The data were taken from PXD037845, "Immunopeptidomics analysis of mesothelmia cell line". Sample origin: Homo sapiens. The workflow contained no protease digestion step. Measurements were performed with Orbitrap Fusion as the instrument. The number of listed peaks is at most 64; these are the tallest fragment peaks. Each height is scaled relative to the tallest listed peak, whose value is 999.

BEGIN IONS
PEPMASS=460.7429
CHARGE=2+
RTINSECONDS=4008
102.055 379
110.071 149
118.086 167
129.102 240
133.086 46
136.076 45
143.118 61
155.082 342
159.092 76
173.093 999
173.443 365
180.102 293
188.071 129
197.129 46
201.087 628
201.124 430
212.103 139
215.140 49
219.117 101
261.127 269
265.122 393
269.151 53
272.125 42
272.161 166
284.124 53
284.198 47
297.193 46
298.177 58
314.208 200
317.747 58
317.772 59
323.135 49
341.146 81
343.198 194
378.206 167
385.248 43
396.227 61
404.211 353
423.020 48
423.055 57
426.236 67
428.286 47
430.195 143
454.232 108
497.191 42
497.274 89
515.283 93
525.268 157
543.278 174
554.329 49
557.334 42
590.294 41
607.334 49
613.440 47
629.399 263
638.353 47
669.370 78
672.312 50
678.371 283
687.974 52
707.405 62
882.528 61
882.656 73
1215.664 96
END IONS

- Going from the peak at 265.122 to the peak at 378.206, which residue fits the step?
  Delta = 113.084; match: leucine or isoleucine (L/I) (residue mass 113.084).

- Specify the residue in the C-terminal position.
  Valine (V)

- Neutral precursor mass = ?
  The m/z less the proton mass (1.00728), all multiplied by 2, is 919.471 Da.

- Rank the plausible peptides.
  * AEATGILM[Oxidation]V (0.99)

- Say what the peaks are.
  {"102.055": "imm(E)", "118.086": "y1", "173.093": "a2", "201.087": "b2", "201.124": "y2-CH4SO", "265.122": "y2", "272.125": "b3", "272.161": "TGI internal", "284.198": "GIL internal", "314.208": "y3-CH4SO", "343.198": "ATGI internal", "378.206": "y3", "385.248": "TGIL internal", "430.195": "b5", "515.283": "a6", "525.268": "b6-H2O", "543.278": "b6", "638.353": "b7-H2O"}

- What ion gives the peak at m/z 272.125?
  m/z: 272.125 | Ion: b3 | Description: the first 3 residues (AEA), charge 1+